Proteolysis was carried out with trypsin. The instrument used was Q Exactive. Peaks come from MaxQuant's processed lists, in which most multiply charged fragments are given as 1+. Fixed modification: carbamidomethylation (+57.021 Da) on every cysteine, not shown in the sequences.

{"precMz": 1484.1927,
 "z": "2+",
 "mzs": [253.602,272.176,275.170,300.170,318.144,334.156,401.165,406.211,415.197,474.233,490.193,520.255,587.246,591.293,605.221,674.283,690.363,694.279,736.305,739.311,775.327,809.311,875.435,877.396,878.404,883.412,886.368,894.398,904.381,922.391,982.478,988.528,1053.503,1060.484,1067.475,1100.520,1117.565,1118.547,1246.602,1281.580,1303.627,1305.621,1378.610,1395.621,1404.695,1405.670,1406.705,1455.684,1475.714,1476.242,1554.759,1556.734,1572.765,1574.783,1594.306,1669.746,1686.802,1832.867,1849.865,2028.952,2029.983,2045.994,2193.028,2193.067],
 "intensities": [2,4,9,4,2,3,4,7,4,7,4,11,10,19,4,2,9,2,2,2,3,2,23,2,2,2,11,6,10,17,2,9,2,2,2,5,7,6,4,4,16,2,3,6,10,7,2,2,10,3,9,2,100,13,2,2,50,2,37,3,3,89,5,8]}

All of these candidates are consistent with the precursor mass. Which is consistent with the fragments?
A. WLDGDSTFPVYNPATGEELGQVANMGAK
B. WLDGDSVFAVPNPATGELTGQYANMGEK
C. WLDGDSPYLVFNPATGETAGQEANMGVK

It is A, WLDGDSTFPVYNPATGEELGQVANMGAK. Count the b and y ions that match: 25 for A, 4 for B and 4 for C.

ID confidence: near certain, 99%
Interpreted peaks:
a2 272.176
y3 275.170
b2 300.170
LDGD internal 401.165
y4 406.211
b3 415.197
PVYN internal 474.233
y5 520.255
b5 587.246
y6 591.293
b6 674.283
y7 690.363
b7 775.327
y9 875.435
a8 894.398
b8-18 904.381
b8 922.391
y10 988.528
y11 1117.565
y12 1246.602
b11 1281.580
y13 1303.627
b12-17 1378.610
b12 1395.621
y14 1404.695
y15 1475.714
y16-18 1554.759
y16 1572.765
y17 1686.802
y18-17 1832.867
y18 1849.865
y20-17 2028.952
y20 2045.994
y21 2193.067